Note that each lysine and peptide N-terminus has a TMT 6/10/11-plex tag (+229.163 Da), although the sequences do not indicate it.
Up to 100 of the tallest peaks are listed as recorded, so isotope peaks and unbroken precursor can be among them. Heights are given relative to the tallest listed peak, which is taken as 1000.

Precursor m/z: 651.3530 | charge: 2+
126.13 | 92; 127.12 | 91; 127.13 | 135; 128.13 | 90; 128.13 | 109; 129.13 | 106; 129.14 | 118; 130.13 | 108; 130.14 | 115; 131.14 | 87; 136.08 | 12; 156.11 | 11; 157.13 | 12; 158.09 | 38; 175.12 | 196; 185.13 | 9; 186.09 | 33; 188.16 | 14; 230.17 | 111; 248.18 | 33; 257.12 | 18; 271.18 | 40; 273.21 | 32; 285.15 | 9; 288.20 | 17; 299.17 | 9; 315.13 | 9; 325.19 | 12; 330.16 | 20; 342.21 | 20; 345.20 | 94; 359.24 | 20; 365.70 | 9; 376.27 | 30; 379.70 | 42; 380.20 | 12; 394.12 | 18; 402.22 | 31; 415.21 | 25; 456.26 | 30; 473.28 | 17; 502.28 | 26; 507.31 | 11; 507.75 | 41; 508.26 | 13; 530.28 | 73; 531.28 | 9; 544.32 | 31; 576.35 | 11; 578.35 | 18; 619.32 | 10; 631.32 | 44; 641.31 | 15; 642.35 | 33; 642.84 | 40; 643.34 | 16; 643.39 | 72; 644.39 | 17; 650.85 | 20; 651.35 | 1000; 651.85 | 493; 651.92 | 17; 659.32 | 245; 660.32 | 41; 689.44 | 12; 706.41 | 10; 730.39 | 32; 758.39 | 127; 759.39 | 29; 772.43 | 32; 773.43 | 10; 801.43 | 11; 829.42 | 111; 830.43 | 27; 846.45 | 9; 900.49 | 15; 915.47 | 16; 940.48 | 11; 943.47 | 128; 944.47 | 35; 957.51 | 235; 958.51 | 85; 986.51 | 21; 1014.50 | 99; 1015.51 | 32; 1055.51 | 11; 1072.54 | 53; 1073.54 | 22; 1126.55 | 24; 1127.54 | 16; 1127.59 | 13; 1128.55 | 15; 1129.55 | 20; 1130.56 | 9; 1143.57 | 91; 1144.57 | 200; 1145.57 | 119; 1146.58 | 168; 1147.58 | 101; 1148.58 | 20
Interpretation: DGQEVANALR [high, 99%]
Modifications: only the fixed ones
Chemical formula: C51[13C]4H93N16[15N]O19
Precursor error: -1.8 ppm
Matched intensity: 79%
Backbone bonds with an ion: 9 of 9
Source protein: Beta galactosidase, isoform A (Gal, Q9VMJ5)
Organism: Drosophila melanogaster
Order not shown by the fragments: none
Ion assignments:
651.35 → parent 2+
651.85 → parent 2+ 13C
659.32 → b4
957.51 → y9
175.12 → y1
127.13 → tag reporter
943.47 → b7
758.39 → b5
129.14 → tag reporter
130.14 → tag reporter
829.42 → b6
230.17 → tag ion
128.13 → tag reporter
130.13 → tag reporter
129.13 → tag reporter
1014.50 → b8
345.20 → b1
126.13 → tag reporter
127.12 → tag reporter
128.13 → tag reporter
131.14 → tag reporter
958.51 → y9 13C
530.28 → b3
643.39 → y6
631.32 → a4
660.32 → b4 13C
642.84 → parent-NH3 2+
271.18 → y2-NH3
158.09 → y1-NH3
944.47 → b7 13C
186.09 → internal GQ
642.35 → parent-H2O 2+
772.43 → y7
730.39 → a5
1015.51 → b8 13C
402.22 → b2
544.32 → y5
456.26 → y4-NH3
759.39 → b5 13C
830.43 → b6 13C
502.28 → a3
986.51 → a8
359.24 → y3
342.21 → y3-NH3
257.12 → internal ANA
473.28 → y4
644.39 → y6 13C
288.20 → y2
915.47 → a7
643.34 → parent-NH3 2+ 13C
900.49 → y8
641.31 → b4-H2O
1127.59 → b9
157.13 → internal AL-CO
801.43 → a6
940.48 → y9-NH3
773.43 → y7 13C
299.17 → internal NAL
315.13 → internal GQE
185.13 → internal AL
285.15 → internal VAN
531.28 → b3 13C

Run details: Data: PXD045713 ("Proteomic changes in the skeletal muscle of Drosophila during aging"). The sample material stems from Drosophila melanogaster. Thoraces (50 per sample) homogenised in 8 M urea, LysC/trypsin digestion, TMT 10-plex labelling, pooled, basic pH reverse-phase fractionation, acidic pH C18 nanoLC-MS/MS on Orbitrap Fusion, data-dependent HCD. Conditions of this sample: run type: fraction series; strain: w1118; material: thorax (skeletal muscle), male; mixed conditions: age 1 week and 8 weeks; fraction: 3. Digested with trypsin. Acquisition: HCD on Orbitrap Fusion.